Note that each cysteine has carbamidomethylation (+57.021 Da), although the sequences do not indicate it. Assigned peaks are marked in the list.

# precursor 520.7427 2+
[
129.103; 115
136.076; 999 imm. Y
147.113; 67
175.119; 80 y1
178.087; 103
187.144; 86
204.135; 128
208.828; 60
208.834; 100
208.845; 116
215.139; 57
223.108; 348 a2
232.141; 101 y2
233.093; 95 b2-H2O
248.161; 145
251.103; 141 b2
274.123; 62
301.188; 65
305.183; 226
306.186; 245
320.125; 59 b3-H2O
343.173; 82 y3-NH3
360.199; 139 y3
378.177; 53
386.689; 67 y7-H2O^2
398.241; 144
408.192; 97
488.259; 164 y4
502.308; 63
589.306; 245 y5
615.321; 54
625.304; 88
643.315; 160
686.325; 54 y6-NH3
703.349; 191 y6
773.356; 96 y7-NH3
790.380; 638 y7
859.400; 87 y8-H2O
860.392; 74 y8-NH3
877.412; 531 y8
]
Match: YSSNTQQGR [99%]
Theoretical neutral mass: 1039.4683 Da
Precursor error: +2.5 ppm
Explained intensity: 65%
Backbone bonds with an ion: 8 of 8
Order not shown by the fragments: none

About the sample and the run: The sample material stems from Homo sapiens. Experimental condition: material: stimulated saliva; extract: LysC and trypsin digest; method: nano-LC C18 reversed phase, Q Exactive HF, top12 DDA HCD. The fragments were produced by HCD.